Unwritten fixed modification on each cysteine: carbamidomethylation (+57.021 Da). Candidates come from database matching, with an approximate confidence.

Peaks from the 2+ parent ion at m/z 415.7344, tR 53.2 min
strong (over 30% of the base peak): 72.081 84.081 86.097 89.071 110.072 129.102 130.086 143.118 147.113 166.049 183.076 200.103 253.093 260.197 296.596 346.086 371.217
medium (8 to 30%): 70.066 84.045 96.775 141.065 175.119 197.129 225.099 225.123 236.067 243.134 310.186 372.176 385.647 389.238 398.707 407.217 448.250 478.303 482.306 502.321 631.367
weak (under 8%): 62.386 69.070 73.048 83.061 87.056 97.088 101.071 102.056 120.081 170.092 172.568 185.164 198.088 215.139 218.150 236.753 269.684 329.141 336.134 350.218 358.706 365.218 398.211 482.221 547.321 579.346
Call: AQEIELK
Probability correct: 99%
Formula: C36H63N9O13; Calculated mass: 829.4545 Da; Explained intensity: 48%; Backbone bonds with an ion: 5 of 6; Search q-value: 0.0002; Protein: Inorganic triphosphatase (ygiF, P30871); Location: 2-8; Protein's organism: Escherichia coli; Measured neutral mass: 829.454 Da
Annotated peaks: 147.113: y(1), 260.197: y(2), 389.238: y(3), 502.321: y(4), 631.367: y(5), 200.103: b(2), 129.102: y(1)-H2O, 130.086: y(1)-NH3, 183.076: b(2)-NH3, 407.217: p-NH3(2+), 372.176: int. EIE, 84.045: Imm-E-H2O, 84.081: Imm-K-NH3, 86.097: Imm-L/I, 101.071: Imm-Q, 102.056: Imm-E

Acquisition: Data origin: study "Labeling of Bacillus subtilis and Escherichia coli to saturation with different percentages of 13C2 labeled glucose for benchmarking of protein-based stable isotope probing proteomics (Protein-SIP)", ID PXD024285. Species listed for the study: Escherichia coli and Bacillus subtilis subsp. subtilis 6051-HGW. Experimental condition: strain: K12; material: cells; medium: M9 minimal medium with glucose; treatment: glucose-2-13C labeling; dose: 0% 13C2 glucose (natural abundance). enzyme=trypsin. Which instrument and fragmentation? Q Exactive Plus and HCD.